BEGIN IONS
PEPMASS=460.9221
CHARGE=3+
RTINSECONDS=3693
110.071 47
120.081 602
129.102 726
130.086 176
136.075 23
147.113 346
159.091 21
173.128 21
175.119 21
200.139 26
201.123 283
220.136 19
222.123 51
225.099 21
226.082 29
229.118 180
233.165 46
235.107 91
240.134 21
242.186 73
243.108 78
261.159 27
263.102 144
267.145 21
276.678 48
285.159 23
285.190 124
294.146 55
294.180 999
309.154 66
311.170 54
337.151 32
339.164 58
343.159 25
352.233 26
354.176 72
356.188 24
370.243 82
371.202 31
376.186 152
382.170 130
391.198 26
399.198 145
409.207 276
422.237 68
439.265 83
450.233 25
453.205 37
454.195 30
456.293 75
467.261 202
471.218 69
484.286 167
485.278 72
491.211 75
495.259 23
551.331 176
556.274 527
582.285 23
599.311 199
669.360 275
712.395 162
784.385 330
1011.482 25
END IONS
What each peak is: y1 +K at 147.113, y2 +F at 294.180, y3 +D at 409.207, y4 +F at 556.274, y5 +I at 669.360, y6 +D at 784.385, b2 +IK at 242.186, b3 +Q at 370.243, b4 +N at 484.286, b6 +ID at 712.395, y1-18 at 129.102, y1-17 at 130.086, y3-18 at 391.198, b3-18 at 352.233, b4-17 at 467.261, a4 at 456.293, internal ID-28 at 201.123, internal ID at 229.118, internal IF-28 at 233.165, internal FD-28 at 235.107, internal QN at 243.108, internal IF at 261.159, internal FD at 263.102, internal NID at 343.159, internal KQN at 371.202, internal DIF at 376.186, internal QNID at 471.218, internal DIFD at 491.211, immonium F at 120.081
Match: IKQNIDIFDFK
Probability correct: 0.99
Close rivals: nothing close
Formula: C65H101N15O18
Theoretical neutral mass: 1379.7449 Da
Precursor error: -0.3 ppm
Bonds covered: 9 of 10
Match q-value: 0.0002
From protein: tRNA (guanine(26)-N(2))-dimethyltransferase (LOC552018, A0A7M7GNJ2)
Species: Apis mellifera
Order not shown by the fragments: I1-K2

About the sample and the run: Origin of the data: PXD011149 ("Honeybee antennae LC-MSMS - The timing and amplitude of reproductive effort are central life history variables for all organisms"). The sample was obtained from Apis mellifera. Nurse bee antennae homogenized in liquid nitrogen, urea/thiourea/CHAPS lysis, trypsin digestion, high pH reversed-phase fractionation into 7 fractions; nano-LC-MS/MS on Q Exactive HF with EASY-nLC 1200; label-free quantification in PEAKS. Digestion of the proteins employed trypsin.